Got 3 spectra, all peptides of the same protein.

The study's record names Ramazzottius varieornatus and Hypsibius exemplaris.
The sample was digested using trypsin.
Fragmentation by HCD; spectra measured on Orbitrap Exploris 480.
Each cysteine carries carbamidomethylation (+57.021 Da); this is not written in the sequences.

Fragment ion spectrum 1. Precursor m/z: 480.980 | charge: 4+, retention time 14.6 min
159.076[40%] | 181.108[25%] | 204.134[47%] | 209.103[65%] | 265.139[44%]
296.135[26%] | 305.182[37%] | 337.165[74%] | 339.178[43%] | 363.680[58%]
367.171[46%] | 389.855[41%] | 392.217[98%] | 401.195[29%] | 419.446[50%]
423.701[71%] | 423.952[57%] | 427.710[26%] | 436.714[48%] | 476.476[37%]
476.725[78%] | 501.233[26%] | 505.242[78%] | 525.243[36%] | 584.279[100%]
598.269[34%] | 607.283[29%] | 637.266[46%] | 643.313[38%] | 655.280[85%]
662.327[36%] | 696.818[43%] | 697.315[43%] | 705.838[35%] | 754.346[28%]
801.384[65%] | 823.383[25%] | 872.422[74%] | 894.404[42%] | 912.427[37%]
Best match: TGAHSGSGVSAHAGTGGHSTGK
Estimated probability: 0.99
Explained peaks:
159.076[40%] "b2" | 181.108[25%] "int AH-CO" | 204.134[47%] "y2" | 209.103[65%] "int AH" | 265.139[44%] "y5 2+"
296.135[26%] "int AHS" | 305.182[37%] "y3" | 337.165[74%] "y11 3+" | 339.178[43%] "a4" | 363.680[58%] "y8-H2O 2+"
367.171[46%] "b4" | 389.855[41%] "y13 3+" | 392.217[98%] "y4" | 401.195[29%] "y9 2+" | 419.446[50%] "unknown"
423.701[71%] "y19 4+" | 423.952[57%] "y19 4+ M+1" | 427.710[26%] "y10-H2O 2+" | 436.714[48%] "y10 2+" | 476.476[37%] "parent-H2O 4+"
476.725[78%] "parent-NH3 4+" | 501.233[26%] "unknown" | 505.242[78%] "y11 2+" | 525.243[36%] "b12 2+" | 584.279[100%] "y13 2+"
598.269[34%] "unknown" | 607.283[29%] "y21 3+" | 637.266[46%] "b8-H2O" | 643.313[38%] "y7" | 655.280[85%] "b8"
662.327[36%] "y15 2+" | 696.818[43%] "b17 2+" | 697.315[43%] "b17 2+ M+1" | 705.838[35%] "y16 2+" | 754.346[28%] "b9"
801.384[65%] "y9" | 823.383[25%] "unknown" | 872.422[74%] "y10" | 894.404[42%] "b11-H2O" | 912.427[37%] "b11"

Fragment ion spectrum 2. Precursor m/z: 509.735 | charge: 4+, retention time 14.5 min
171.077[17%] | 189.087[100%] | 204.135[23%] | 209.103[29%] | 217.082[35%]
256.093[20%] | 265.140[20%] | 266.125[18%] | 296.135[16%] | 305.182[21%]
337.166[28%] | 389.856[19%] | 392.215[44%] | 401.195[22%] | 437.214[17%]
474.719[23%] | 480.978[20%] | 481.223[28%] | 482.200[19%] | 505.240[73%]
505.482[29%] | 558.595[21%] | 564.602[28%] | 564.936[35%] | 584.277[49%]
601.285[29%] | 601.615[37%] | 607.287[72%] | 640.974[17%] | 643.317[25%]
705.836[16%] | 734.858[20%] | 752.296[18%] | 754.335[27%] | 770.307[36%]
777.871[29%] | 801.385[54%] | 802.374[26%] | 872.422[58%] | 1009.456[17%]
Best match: DTGAHSGSGVSAHAGTGGHSTGK
Estimated probability: 0.99
Explained peaks:
171.077[17%] "unknown" | 189.087[100%] "a2" | 204.135[23%] "y2" | 209.103[29%] "int AH" | 217.082[35%] "b2"
256.093[20%] "b3-H2O" | 265.140[20%] "y5 2+" | 266.125[18%] "int GAH" | 296.135[16%] "int AHS" | 305.182[21%] "y3"
337.166[28%] "y11 3+" | 389.856[19%] "y13 3+" | 392.215[44%] "y4" | 401.195[22%] "y9 2+" | 437.214[17%] "unknown"
474.719[23%] "unknown" | 480.978[20%] "y22 4+" | 481.223[28%] "unknown" | 482.200[19%] "b5" | 505.240[73%] "y11 2+"
505.482[29%] "parent-NH3 4+" | 558.595[21%] "unknown" | 564.602[28%] "y19 3+" | 564.936[35%] "y19 3+ M+1" | 584.277[49%] "y13 2+"
601.285[29%] "unknown" | 601.615[37%] "unknown" | 607.287[72%] "y21 3+" | 640.974[17%] "y22 3+" | 643.317[25%] "y7"
705.836[16%] "y16 2+" | 734.858[20%] "unknown" | 752.296[18%] "b9-H2O" | 754.335[27%] "b18 2+" | 770.307[36%] "b9"
777.871[29%] "y18 2+" | 801.385[54%] "y9" | 802.374[26%] "unknown" | 872.422[58%] "y10" | 1009.456[17%] "unknown"

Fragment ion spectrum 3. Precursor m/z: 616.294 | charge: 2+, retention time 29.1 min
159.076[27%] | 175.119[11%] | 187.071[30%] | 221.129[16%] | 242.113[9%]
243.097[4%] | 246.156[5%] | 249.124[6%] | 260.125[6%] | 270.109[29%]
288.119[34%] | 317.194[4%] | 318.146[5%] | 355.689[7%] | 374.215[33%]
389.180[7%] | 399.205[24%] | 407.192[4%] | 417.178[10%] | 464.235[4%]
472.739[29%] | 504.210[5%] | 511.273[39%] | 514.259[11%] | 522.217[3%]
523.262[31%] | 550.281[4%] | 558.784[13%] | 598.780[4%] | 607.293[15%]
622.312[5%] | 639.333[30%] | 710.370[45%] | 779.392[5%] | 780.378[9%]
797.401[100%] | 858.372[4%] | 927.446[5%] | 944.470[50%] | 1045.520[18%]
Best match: DATFSAQHGAAR
Estimated probability: 0.99
Explained peaks:
159.076[27%] "a2" | 175.119[11%] "y1" | 187.071[30%] "b2" | 221.129[16%] "int TF-CO" | 242.113[9%] "unknown"
243.097[4%] "unknown" | 246.156[5%] "y2" | 249.124[6%] "int TF" | 260.125[6%] "a3" | 270.109[29%] "b3-H2O"
288.119[34%] "b3" | 317.194[4%] "y3" | 318.146[5%] "unknown" | 355.689[7%] "y7 2+" | 374.215[33%] "y4"
389.180[7%] "unknown" | 399.205[24%] "y8 2+" | 407.192[4%] "int ATFS" | 417.178[10%] "b4-H2O" | 464.235[4%] "unknown"
472.739[29%] "y9 2+" | 504.210[5%] "b5-H2O" | 511.273[39%] "y5" | 514.259[11%] "y10-H2O 2+" | 522.217[3%] "b5"
523.262[31%] "y10 2+" | 550.281[4%] "unknown" | 558.784[13%] "y11 2+" | 598.780[4%] "unknown" | 607.293[15%] "parent-H2O 2+"
622.312[5%] "y6-NH3" | 639.333[30%] "y6" | 710.370[45%] "y7" | 779.392[5%] "y8-H2O" | 780.378[9%] "y8-NH3"
797.401[100%] "y8" | 858.372[4%] "b8" | 927.446[5%] "y9-NH3" | 944.470[50%] "y9" | 1045.520[18%] "y10"

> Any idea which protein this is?
LEA8 (RvY_08658-1, A0A1D1V6M5, Ramazzottius varieornatus).

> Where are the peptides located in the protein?
DATFSAQHGAAR (30-41), DTGAHSGSGVSAHAGTGGHSTGK (264-286), TGAHSGSGVSAHAGTGGHSTGK (265-286).

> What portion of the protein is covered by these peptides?
12%, that is 35 of 303 residues.